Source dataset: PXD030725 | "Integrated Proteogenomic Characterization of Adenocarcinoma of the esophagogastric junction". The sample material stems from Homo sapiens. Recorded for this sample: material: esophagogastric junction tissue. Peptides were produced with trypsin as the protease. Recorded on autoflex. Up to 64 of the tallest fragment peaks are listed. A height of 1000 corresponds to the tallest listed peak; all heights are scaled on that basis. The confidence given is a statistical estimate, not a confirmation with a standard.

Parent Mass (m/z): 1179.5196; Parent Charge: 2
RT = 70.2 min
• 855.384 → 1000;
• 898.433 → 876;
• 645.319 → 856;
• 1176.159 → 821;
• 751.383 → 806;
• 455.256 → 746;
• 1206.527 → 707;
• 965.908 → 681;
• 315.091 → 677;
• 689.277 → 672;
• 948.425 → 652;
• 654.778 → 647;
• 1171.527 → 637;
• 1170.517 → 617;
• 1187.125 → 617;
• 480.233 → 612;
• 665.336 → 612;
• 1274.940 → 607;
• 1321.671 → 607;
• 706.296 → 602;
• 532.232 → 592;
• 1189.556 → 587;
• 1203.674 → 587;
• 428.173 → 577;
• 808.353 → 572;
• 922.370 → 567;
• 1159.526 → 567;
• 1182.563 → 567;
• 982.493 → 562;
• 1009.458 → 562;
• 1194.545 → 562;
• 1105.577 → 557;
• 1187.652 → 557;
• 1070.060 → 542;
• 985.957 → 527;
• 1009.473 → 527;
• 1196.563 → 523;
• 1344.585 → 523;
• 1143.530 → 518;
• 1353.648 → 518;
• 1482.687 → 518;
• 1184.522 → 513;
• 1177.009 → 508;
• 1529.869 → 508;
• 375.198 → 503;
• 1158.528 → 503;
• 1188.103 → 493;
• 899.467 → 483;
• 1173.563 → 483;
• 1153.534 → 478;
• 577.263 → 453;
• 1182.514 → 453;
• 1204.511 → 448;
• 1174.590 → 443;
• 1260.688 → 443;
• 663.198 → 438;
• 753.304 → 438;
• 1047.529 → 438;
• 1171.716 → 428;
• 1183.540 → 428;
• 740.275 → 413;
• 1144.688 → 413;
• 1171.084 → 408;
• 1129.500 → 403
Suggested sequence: ISFDNEYFNQSDFSSVAMTR
Conf.: very likely
Modified residues: none; Formula: C103H148N26O36S; Theoretical neutral mass: 2357.0270 Da; Error: -1.0 ppm; Intensity explained: 13%; Cleavages seen: 5 of 19; Source protein: Kinesin-like protein KIF1B (KIF1B, O60333); Protein positions: 1034-1053; Precursor neutral mass: 2357.025 Da; Residues the ladder does not order: I1-D4, Y7-D12, S14-R20
Assigned peaks:
• 855.384 → 1000 <?>;
• 898.433 → 876 <y(8)>;
• 645.319 → 856 <?>;
• 1176.159 → 821 <?>;
• 751.383 → 806 <y(7)>;
• 455.256 → 746 <?>;
• 1206.527 → 707 <?>;
• 965.908 → 681 <?>;
• 315.091 → 677 <?>;
• 689.277 → 672 <b(6)-NH3>;
• 948.425 → 652 <y(16)++>;
• 654.778 → 647 <?>;
• 1171.527 → 637 <?>;
• 1170.517 → 617 <precursor-H2O++>;
• 1187.125 → 617 <?>;
• 480.233 → 612 <?>;
• 665.336 → 612 <?>;
• 1274.940 → 607 <?>;
• 1321.671 → 607 <?>;
• 706.296 → 602 <b(6)>;
• 532.232 → 592 <?>;
• 1189.556 → 587 <?>;
• 1203.674 → 587 <?>;
• 428.173 → 577 <?>;
• 808.353 → 572 <?>;
• 922.370 → 567 <?>;
• 1159.526 → 567 <?>;
• 1182.563 → 567 <?>;
• 982.493 → 562 <?>;
• 1009.458 → 562 <?>;
• 1194.545 → 562 <?>;
• 1105.577 → 557 <?>;
• 1187.652 → 557 <?>;
• 1070.060 → 542 <?>;
• 985.957 → 527 <?>;
• 1009.473 → 527 <?>;
• 1196.563 → 523 <?>;
• 1344.585 → 523 <?>;
• 1143.530 → 518 <?>;
• 1353.648 → 518 <?>;
• 1482.687 → 518 <?>;
• 1184.522 → 513 <?>;
• 1177.009 → 508 <?>;
• 1529.869 → 508 <?>;
• 375.198 → 503 <?>;
• 1158.528 → 503 <?>;
• 1188.103 → 493 <?>;
• 899.467 → 483 <?>;
• 1173.563 → 483 <?>;
• 1153.534 → 478 <?>;
• 577.263 → 453 <b(5)>;
• 1182.514 → 453 <?>;
• 1204.511 → 448 <?>;
• 1174.590 → 443 <?>;
• 1260.688 → 443 <?>;
• 663.198 → 438 <?>;
• 753.304 → 438 <?>;
• 1047.529 → 438 <?>;
• 1171.716 → 428 <?>;
• 1183.540 → 428 <?>;
• 740.275 → 413 <?>;
• 1144.688 → 413 <?>;
• 1171.084 → 408 <?>;
• 1129.500 → 403 <?>